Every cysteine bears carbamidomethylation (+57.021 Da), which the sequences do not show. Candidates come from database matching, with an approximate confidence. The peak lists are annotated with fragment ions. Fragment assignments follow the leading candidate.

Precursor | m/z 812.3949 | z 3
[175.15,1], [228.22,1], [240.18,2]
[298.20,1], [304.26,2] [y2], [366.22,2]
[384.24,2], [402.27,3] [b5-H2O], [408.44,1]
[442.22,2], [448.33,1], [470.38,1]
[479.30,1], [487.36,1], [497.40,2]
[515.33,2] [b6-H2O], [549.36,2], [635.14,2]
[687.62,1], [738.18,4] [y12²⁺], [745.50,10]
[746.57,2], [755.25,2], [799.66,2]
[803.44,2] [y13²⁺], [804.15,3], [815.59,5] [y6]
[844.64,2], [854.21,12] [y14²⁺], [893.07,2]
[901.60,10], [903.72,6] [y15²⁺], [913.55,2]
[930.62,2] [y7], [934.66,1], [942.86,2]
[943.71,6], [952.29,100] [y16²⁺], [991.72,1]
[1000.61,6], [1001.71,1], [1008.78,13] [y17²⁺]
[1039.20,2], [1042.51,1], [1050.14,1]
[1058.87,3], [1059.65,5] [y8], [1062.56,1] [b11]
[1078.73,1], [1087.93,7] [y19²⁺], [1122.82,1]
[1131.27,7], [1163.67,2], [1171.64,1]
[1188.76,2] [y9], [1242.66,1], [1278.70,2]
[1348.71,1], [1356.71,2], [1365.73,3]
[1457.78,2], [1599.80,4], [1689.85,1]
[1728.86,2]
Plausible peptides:
1. SSSGTLPVTMTNAEEDLRIEER - 0.99
PTMs: none | Chemical formula: C99H167N29O40S | Precursor error: -0.7 ppm | Intensity explained: 59% | Backbone bonds with an ion: 13 of 21 | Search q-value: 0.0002 | Observed mass: 2434.163 Da | Stretches of unproven order: G4-T5, N12-A13, L17-E20, E21-R22

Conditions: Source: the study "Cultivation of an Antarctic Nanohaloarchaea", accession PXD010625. Conditions of this sample: run type: fraction series; organism: Candidatus Nanohaloarchaeum antarcticus with Halorubrum lacusprofundi (enrichment co-culture); material: cells (whole cell protein extract); extract: SDS-PAGE gel slice, in-gel trypsin digest; fraction: gel slice below 52 kDa. Digest: trypsin. The instrument in this experiment was Orbitrap Fusion Lumos. Fragment masses are of low resolution, good to about 0.5 m/z.